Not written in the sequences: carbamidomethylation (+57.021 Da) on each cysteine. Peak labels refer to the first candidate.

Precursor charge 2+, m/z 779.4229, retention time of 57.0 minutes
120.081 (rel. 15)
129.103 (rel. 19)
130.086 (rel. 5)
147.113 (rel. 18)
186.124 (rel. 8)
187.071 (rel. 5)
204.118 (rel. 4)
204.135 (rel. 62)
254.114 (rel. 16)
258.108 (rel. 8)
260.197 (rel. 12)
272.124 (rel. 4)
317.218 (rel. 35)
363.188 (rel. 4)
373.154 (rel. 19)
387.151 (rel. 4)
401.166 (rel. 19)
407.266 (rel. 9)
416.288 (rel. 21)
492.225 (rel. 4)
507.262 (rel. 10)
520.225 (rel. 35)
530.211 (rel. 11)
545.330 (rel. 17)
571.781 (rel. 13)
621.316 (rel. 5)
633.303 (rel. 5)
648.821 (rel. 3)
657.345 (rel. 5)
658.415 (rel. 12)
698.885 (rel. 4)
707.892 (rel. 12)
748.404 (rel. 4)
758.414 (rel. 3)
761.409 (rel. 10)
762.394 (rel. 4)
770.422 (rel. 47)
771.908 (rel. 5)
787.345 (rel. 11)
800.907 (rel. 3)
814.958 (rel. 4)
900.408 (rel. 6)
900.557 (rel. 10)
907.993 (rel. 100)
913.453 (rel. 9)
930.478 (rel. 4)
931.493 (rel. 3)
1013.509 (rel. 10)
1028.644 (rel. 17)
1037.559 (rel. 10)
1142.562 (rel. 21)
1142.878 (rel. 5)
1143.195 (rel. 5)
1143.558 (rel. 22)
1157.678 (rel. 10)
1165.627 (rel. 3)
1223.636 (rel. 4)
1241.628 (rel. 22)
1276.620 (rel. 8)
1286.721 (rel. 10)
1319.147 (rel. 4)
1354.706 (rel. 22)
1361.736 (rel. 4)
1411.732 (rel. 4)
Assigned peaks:
m/z 147.113: y1 +K
m/z 204.135: y2 +G
m/z 317.218: y3 +I
m/z 416.288: y4 +V
m/z 545.330: y5 +E
m/z 658.415: y6 +L
m/z 1028.644: y9 +KEL
m/z 1157.678: y10 +E
m/z 1286.721: y11 +E
m/z 707.892: y12^2+ +Q
m/z 272.124: b2 +(ac)-TQ
m/z 401.166: b3 +E
m/z 530.211: b4 +E
m/z 787.345: b6 +KE
m/z 1013.509: b8 +LL
m/z 507.262: b8^2+
m/z 1142.562: b9 +E
m/z 571.781: b9^2+
m/z 1241.628: b10 +V
m/z 621.316: b10^2+
m/z 1354.706: b11 +I
m/z 1411.732: b12 +G
m/z 129.103: y1-18
m/z 130.086: y1-17
m/z 186.124: y2-18
m/z 698.885: y12-18^2+
m/z 254.114: b2-18
m/z 770.422: prec-18^2+
m/z 258.108: internal-QE
m/z 387.151: internal-QEE
m/z 1143.558: b9 M+1
Possible sequences: {"(ac)-TQEEKELLEVIGK": "99%"}
Modifications: acetylation on the N-terminus | Mass error: +1.0 ppm | Neutral mass: 1556.831 Da | Residues the ladder does not order: K5-E6

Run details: Sample from Homo sapiens. Fragmentation = HCD.